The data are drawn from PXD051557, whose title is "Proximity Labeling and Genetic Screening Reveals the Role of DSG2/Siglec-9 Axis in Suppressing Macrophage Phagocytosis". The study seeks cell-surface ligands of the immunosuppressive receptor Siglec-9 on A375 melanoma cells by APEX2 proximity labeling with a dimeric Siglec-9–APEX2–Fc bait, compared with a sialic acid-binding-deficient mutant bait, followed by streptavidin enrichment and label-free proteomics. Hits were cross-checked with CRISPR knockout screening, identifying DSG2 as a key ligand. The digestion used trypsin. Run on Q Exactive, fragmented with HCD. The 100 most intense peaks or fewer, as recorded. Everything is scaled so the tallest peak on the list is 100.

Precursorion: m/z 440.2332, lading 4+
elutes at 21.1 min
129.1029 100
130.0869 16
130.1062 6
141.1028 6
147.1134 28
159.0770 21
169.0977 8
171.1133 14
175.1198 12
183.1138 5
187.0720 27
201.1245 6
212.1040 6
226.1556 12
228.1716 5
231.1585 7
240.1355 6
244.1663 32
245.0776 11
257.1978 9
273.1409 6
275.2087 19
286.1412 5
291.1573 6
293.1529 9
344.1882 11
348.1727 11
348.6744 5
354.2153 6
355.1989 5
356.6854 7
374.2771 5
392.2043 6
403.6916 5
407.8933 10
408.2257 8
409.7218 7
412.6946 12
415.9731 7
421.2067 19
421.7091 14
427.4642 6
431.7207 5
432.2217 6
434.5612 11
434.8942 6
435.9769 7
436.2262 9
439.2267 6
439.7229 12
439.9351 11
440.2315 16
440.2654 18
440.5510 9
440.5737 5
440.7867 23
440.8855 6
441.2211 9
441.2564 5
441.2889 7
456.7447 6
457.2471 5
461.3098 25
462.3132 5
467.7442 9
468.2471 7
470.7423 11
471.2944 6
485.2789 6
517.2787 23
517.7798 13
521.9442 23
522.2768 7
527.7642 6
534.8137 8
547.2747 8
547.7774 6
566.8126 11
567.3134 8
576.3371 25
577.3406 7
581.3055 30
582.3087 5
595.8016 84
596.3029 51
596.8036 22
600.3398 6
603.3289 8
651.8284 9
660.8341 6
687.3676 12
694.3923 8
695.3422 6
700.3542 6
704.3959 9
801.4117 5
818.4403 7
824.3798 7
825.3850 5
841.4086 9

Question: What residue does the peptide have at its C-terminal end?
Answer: Lysine, i.e. K.

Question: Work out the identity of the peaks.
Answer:
m/z 129.1029: b2 2+
m/z 147.1134: y1
m/z 461.3098: y4
m/z 576.3371: y5
m/z 275.2087: y2
m/z 421.2067: b7 2+
m/z 130.0869: y1-NH3
m/z 440.2315: p 4+
m/z 421.7091: b7 2+ 13C
m/z 687.3676: y6-NH3
m/z 412.6946: b7-NH3 2+
m/z 470.7423: b8 2+
m/z 348.1727: b6-NH3 2+
m/z 344.1882: y6-NH3 2+
m/z 257.1978: b2
m/z 704.3959: y6
m/z 841.4086: b7
m/z 436.2262: p-NH3 4+ 13C
m/z 356.6854: b6 2+
m/z 818.4403: y7
m/z 409.7218: y7 2+
m/z 435.9769: p-NH3 4+
m/z 577.3406: y5 13C
m/z 824.3798: b7-NH3
m/z 231.1585: y4 2+
m/z 527.7642: b9 2+
m/z 695.3422: b6-NH3
m/z 462.3132: y4 13C
m/z 374.2771: y3
m/z 825.3850: b7-NH3 13C
m/z 348.6744: b6-NH3 2+ 13C
m/z 801.4117: y7-NH3

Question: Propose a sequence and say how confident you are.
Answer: KKPNEDEVNQDSVKK
Estimated confidence: almost certain, 99%

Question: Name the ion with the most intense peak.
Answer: m/z 129.1029 is identified as b2 2+, representing the first 2 residues (KK), charge 2+.